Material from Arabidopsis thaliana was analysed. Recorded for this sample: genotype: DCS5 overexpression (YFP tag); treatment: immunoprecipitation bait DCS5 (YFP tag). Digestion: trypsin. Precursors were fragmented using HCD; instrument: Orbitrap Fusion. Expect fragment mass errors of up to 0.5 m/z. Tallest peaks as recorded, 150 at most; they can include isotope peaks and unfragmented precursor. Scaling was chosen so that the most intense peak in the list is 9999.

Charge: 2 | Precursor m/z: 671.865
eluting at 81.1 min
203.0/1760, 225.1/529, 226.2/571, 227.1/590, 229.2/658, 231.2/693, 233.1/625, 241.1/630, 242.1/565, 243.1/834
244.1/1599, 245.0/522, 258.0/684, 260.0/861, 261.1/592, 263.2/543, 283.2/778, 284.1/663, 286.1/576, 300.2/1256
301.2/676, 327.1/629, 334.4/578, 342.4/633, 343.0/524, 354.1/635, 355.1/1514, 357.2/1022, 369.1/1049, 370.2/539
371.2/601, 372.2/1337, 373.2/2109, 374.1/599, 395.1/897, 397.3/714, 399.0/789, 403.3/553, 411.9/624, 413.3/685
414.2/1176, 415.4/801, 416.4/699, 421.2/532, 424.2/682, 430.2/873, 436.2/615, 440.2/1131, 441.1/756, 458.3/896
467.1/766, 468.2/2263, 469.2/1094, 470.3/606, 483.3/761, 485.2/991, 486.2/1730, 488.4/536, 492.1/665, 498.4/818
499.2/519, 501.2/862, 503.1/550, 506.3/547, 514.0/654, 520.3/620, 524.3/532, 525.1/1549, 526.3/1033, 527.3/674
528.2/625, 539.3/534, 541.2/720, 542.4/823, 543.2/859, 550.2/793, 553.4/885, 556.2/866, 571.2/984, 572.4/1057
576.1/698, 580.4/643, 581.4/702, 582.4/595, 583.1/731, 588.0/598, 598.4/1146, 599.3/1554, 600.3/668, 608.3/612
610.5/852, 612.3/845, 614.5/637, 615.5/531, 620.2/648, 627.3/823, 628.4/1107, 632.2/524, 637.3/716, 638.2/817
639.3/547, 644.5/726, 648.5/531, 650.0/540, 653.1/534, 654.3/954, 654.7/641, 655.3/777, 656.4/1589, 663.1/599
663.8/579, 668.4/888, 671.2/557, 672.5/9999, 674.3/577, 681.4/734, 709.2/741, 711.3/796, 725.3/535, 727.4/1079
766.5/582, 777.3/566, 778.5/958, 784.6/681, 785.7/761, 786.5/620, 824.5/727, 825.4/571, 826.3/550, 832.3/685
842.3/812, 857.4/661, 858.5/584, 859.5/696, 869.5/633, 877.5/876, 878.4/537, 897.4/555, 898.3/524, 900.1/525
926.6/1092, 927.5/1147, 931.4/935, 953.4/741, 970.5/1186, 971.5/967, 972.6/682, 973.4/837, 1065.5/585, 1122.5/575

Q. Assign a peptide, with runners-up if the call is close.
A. SVADLLQDQLGLA
Confidence: confident

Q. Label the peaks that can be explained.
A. 203.0 y2, 258.0 b3, 260.0 y3, 355.1 b4-H2O, 373.2 b4 or y4, 468.2 b5-H2O, 483.3 y5-H2O, 486.2 b5, 501.2 y5, 599.3 b6, 600.3 b6 M+1, 663.1 precursor-H2O²⁺, 727.4 b7, 842.3 b8, 857.4 y8, 970.5 y9

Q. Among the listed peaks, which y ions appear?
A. y2, y3, y5, y8 and y9.

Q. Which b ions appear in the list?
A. b3, b5, b6, b7 and b8.